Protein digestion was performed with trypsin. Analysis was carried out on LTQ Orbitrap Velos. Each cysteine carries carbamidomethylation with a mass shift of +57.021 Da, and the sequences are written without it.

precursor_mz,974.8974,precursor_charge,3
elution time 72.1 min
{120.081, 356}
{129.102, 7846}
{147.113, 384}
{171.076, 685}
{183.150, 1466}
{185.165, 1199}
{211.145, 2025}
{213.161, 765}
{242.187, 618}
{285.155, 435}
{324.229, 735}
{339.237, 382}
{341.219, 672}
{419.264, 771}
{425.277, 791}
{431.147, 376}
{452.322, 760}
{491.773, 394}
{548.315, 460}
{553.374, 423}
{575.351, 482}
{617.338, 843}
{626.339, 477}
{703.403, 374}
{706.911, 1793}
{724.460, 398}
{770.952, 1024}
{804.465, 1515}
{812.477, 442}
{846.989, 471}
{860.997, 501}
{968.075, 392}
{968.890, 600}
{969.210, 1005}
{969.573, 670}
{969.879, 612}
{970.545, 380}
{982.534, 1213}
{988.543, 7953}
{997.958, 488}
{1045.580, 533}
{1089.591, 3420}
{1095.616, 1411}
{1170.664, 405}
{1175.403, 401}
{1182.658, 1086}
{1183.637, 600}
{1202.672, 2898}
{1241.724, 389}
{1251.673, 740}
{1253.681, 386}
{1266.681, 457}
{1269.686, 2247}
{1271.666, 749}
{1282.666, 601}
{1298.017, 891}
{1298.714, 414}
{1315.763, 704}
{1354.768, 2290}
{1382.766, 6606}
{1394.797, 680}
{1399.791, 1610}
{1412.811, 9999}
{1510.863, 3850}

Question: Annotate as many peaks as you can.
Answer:
* 147.113 = y1
* 419.264 = y4
* 575.351 = y6
* 703.403 = y8
* 804.465 = y9
* 988.543 = y11
* 1089.591 = y12
* 1202.672 = y13
* 1315.763 = y14
* 1412.811 = y15
* 706.911 = y15^2+
* 770.952 = y16^2+
* 213.161 = b2
* 341.219 = b3
* 724.460 = b6
* 982.534 = b8
* 491.773 = b8^2+
* 1095.616 = b9
* 548.315 = b9^2+
* 1182.658 = b10
* 1269.686 = b11
* 1382.766 = b12
* 1510.863 = b13
* 860.997 = b15^2+
* 968.075 = b17^2+
* 129.102 = y1-H2O
* 970.545 = y11-H2O
* 1298.714 = y14-NH3
* 1394.797 = y15-H2O
* 1251.673 = b11-H2O
* 626.339 = b11-H2O^2+
* 185.165 = a2
* 1354.768 = a12
* 968.890 = prec-H2O^3+
* 969.210 = prec-NH3^3+
* 183.150 = internal PI-CO
* 211.145 = internal PI
* 242.187 = internal LK
* 285.155 = internal GAGV
* 324.229 = internal PIL
* 425.277 = internal PILT
* 452.322 = internal LKPI

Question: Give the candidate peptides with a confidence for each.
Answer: VIQLNREELSSLKPILTPSTGAGVGSKK
Confidence: 99%

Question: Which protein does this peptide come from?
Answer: Collagen alpha-3(VI) chain (Col6a3, E9PWQ3), residues 1202 to 1229.

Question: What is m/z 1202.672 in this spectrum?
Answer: m/z 1202.672 is assigned as y13, that is, the last 13 residues (LTPSTGAGVGSKK), charge 1+.